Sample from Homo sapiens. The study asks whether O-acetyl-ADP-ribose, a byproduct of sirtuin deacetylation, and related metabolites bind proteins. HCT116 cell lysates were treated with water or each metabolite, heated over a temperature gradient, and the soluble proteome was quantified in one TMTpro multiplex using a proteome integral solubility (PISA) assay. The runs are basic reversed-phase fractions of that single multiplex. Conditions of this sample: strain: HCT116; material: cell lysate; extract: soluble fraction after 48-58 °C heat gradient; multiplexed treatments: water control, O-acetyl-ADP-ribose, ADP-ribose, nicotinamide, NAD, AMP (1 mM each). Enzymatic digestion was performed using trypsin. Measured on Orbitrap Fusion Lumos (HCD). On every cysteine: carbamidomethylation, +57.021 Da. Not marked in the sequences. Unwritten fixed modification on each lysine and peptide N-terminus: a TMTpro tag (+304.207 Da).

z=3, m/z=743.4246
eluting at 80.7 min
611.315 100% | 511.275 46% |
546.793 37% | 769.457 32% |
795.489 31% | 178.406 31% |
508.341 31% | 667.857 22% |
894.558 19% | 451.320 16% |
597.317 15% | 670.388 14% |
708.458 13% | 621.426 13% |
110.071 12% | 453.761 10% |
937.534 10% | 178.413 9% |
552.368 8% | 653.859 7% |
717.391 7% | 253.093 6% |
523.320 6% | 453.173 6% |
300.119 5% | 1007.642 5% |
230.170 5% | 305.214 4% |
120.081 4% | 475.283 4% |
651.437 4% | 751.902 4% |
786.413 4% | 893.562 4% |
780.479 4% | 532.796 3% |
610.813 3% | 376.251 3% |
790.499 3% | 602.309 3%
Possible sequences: {"AFFVHDAEIVSSLGK": 0.99}
Mods: only the fixed ones | Molecular formula: C91[13C]14H164N20[15N]4O28 | Calculated mass: 2227.2498 Da | Precursor mass error: +1.0 ppm | Bonds covered: 14 of 14 | Species: Homo sapiens | Specificity: one end was not made by the enzyme | Order not fixed by the main ion series: none
Labelled peaks:
| m/z | ion |
|---|---|
| 110.071 | imm H |
| 120.081 | imm F |
| 253.093 | int. HD |
| 305.214 | cleaved tag |
| 376.251 | b1 |
| 451.320 | y1 |
| 453.173 | int. HDAE |
| 453.761 | b5 2+ |
| 508.341 | y2 |
| 511.275 | b6 2+ |
| 523.320 | b2 |
| 546.793 | b7 2+ |
| 602.309 | b8-H2O 2+ |
| 611.315 | b8 2+ |
| 621.426 | y3 |
| 667.857 | b9 2+ |
| 670.388 | b3 |
| 708.458 | y4 |
| 717.391 | b10 2+ |
| 751.902 | b11-H2O 2+ |
| 769.457 | b4 |
| 795.489 | y5 |
| 894.558 | y6 |
| 1007.642 | y7 |